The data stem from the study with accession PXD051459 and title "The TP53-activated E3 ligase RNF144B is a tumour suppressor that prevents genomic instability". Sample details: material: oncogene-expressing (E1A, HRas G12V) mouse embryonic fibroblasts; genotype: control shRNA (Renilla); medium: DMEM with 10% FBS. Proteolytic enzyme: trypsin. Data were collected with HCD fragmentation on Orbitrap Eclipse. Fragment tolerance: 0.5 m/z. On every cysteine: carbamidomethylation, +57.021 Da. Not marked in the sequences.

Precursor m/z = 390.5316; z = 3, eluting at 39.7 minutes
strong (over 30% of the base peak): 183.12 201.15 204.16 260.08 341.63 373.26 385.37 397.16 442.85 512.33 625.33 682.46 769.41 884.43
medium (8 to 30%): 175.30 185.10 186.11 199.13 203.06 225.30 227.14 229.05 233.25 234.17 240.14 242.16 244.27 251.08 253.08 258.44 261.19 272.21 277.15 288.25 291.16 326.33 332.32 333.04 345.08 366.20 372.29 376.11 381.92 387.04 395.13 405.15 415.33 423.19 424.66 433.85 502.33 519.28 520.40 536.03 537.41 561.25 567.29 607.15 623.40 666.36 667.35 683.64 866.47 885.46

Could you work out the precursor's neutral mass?
Subtract 1.00728 from the m/z and multiply the result by 3: 1168.573 Da.

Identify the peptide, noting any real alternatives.
GDLDSGLDHLK
Assignment confidence: secure

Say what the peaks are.
682.46 -> y6 | 385.37 -> y7 2+ | 769.41 -> y7 | 884.43 -> y8 | 442.85 -> y8 2+ | 512.33 -> y4 or b10 2+ | 397.16 -> y3 | 625.33 -> y5 | 260.08 -> y2 | 341.63 -> y6 2+ | 242.16 -> y2-H2O | 885.46 -> y8 13C | 683.64 -> y6 13C